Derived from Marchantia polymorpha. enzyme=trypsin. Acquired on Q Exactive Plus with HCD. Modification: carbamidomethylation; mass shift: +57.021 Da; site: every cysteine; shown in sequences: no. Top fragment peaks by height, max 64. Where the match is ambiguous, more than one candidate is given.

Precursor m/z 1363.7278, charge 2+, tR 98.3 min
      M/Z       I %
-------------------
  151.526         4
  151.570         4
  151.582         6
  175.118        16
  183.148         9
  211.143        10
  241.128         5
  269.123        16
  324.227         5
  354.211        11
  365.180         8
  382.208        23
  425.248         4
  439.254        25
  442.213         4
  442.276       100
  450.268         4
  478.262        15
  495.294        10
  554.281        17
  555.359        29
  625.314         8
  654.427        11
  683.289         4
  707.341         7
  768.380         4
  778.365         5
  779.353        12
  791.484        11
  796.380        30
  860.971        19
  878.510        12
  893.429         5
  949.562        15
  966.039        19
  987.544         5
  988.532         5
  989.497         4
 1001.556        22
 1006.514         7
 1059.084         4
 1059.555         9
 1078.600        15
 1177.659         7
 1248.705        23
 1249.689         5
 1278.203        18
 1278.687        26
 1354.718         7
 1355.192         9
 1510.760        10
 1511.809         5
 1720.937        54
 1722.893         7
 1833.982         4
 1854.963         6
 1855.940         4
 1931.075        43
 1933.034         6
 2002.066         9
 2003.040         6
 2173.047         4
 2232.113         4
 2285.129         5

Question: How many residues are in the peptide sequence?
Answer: It contains 26 residues.

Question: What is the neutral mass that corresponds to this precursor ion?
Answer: From (m/z − 1.00728) × 2 we get 2725.441 Da.

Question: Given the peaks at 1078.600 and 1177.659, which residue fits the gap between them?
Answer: That is a gap of 99.059, so it matches valine (V) (residue mass 99.068).

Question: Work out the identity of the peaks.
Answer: y1 +R 175.118; y4 +PGI 442.276; y5 +I 555.359; y6 +V 654.427; y7 +H 791.484; y8 +S 878.510; y9 +A 949.562; y10 +E 1078.600; y11 +V 1177.659; y12 +A 1248.705; y16 1720.937; y16++ 860.971; y18 +PL 1931.075; y18++ 966.039; y19++ +A 1001.556; y20++ +D 1059.084; y24++ 1278.203; b3 +GNP 269.123; b4 +L 382.208; b5 +L 495.294; b8 +DDA 796.380; b9 +P 893.429; b10 +L 1006.514; y4-NH3 425.248; b4-NH3 365.180; b5-NH3 478.262; b7-H2O 707.341; b8-H2O 778.365; b8-NH3 779.353; b10-NH3 989.497; a3 241.128; a4 354.211; precursor-H2O++ 1354.718; precursor-NH3++ 1355.192; int PL-CO 183.148; int PL 211.143; int PLL 324.227; int PLLD 439.254; int PLLDD 554.281; int PLLDDA 625.314

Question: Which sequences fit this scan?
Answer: {"GNPLLDDAPLPLFDAVEASHVIPGIR": 0.99}

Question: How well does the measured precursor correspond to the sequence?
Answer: Calc. m/z 1363.7292, error -1.1 ppm.